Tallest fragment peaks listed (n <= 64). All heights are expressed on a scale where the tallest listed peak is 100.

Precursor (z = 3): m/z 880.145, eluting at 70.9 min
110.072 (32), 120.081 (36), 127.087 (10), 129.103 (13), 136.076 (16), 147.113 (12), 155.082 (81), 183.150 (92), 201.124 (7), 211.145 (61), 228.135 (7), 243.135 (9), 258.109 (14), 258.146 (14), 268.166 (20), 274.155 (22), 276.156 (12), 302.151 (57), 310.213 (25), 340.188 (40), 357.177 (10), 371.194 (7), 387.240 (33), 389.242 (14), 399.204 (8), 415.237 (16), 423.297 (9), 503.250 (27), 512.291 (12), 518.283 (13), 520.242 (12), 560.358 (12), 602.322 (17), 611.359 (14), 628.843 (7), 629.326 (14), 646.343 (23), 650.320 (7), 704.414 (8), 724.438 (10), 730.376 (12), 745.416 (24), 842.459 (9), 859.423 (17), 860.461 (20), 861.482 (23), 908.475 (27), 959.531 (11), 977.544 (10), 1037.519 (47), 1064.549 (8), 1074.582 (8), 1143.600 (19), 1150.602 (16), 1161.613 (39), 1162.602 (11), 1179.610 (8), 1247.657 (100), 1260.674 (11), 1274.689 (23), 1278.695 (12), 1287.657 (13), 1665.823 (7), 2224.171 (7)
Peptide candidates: {"IPGFPIVLHGSSSVPIEYVQEIEK": "99%"}
Modifications: none
Protein match: Class II fructose-1,6-bisphosphate aldolase (fba, A0A0B7GVL6)
Neutral mass: 2637.413 Da
Order not shown by the fragments: I1-P2, I6-V7, L8-V14
Assignments:
y1 +K	147.11
y2 +E	276.16
y3 +I	389.24
y4 +E	518.28
y5 +Q	646.34
y6 +V	745.42
y7 +Y	908.48
y8 +E	1037.52
y9 +I	1150.60
y10 +P	1247.66
b2 +IP	211.15
b3 +G	268.17
b4 +F	415.24
b5 +P	512.29
b7 +IV	724.44
y1-18	129.10
y2-18	258.15
b13-18	1274.69
a2	183.15
a4	387.24
PG-28 internal	127.09
PG internal	155.08
VQ internal	228.14
IE internal	243.14
QE internal	258.11
PGF internal	302.15
PIV internal	310.21
PIE internal	340.19
VQE internal	357.18
QEI internal	371.19
PGFP internal	399.20
PIVL internal	423.30
PIEY internal	503.25
EYVQ internal	520.24
PIVLH internal	560.36
PIEYV internal	602.32
PGFPIV internal	611.36
PIEYVQ internal	730.38
imm. H	110.07
imm. F	120.08
imm. Y	136.08

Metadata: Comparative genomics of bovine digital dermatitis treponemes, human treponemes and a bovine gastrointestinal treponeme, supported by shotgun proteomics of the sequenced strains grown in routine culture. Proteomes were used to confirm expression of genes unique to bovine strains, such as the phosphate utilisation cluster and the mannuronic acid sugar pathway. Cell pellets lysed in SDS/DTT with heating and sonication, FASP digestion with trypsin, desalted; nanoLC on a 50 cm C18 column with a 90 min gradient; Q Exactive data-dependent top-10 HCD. Sample details: material: cell pellet. Proteolysis: trypsin. Instrument of acquisition: Q Exactive.